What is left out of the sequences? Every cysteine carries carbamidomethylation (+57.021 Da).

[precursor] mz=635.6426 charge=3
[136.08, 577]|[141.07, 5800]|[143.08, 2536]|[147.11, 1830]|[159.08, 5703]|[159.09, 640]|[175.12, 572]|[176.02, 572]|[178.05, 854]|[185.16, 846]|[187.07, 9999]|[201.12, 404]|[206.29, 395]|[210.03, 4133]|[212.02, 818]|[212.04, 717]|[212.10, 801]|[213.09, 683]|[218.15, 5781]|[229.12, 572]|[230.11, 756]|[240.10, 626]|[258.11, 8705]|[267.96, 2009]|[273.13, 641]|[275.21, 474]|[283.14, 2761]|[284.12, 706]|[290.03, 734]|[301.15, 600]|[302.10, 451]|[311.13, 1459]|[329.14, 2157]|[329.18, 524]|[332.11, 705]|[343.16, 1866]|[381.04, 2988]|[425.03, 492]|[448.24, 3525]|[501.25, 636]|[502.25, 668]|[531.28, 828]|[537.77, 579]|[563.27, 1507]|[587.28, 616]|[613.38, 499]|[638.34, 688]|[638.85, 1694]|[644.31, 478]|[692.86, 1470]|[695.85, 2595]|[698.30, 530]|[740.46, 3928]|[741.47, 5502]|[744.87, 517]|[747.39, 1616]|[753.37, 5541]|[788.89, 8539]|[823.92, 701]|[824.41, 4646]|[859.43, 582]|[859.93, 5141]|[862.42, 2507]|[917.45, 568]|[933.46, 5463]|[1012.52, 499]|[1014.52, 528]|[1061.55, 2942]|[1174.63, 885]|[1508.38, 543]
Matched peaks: [(147.11, "y1"), (218.15, "y2"), (448.24, "y4"), (563.27, "y5"), (747.39, "y7"), (862.42, "y8"), (933.46, "y9"), (1061.55, "y10"), (531.28, "y10++"), (1174.63, "y11"), (638.34, "y12++"), (695.85, "y13++"), (753.37, "y14++"), (788.89, "y15++"), (824.41, "y16++"), (859.93, "y17++"), (917.45, "y18++"), (187.07, "b2"), (258.11, "b3"), (329.14, "b4"), (201.12, "y2-NH3"), (329.18, "y3-H2O"), (273.13, "y5-H2O++"), (744.87, "y14-NH3++"), (240.10, "b3-H2O"), (311.13, "b4-H2O"), (159.08, "a2"), (230.11, "a3"), (301.15, "a4"), (143.08, "AA internal"), (229.12, "DL internal"), (332.11, "N(deam)DT internal")]
Ranked matches: {"ADAAAN(deam)DTLKADLADTEAK": "confident, 99%"}
Calculated monoisotopic mass: 1903.9011 Da; Backbone bonds with an ion: 16 of 18; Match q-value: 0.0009; From protein: Insulin-cleaving metalloproteinase outer membrane protein (icmP, Q9HW32); Protein's organism: Pseudomonas aeruginosa; Observed mass: 1903.906 Da; Order not fixed by the main ion series: L13-A14, T16-E17

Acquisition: The sample is from Pseudomonas aeruginosa PAO1. Conditions of this sample: strain: PAO1; material: cell lysate; medium: iron-starvation medium. The digest was prepared with trypsin. Acquisition instrument: Q Exactive.